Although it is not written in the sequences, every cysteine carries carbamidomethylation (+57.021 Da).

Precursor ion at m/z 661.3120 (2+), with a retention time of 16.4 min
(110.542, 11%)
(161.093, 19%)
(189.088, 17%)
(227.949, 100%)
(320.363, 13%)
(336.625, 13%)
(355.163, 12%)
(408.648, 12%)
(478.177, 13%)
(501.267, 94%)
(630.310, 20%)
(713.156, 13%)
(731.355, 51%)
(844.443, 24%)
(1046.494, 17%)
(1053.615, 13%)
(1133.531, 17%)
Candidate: TSSSDITEPEQK
Match confidence: firm, 99%
Modified residues: none
Chemical formula: C53H88N14O25
Precursor error: +3.7 ppm
Matched intensity: 62%
Cleavages seen: 6 of 11
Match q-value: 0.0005
Termini: one end was not made by the enzyme
Residues whose order the peaks leave open: T1-S2, S4-D5, P9-K12
Peak identities:
161.093	a2+
189.088	b2+
355.163	internal-PEQ
478.177	b5+
501.267	y4+
630.310	y5+
731.355	y6+
844.443	y7+
1046.494	y9+
1133.531	y10+

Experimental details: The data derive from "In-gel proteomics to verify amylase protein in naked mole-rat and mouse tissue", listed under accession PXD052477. The study's record names Mus musculus and Heterocephalus glaber. The sample: extract: in-gel tryptic digest. The proteins underwent trypsin digestion. Spectra from Orbitrap Exploris 480, fragmentation method HCD.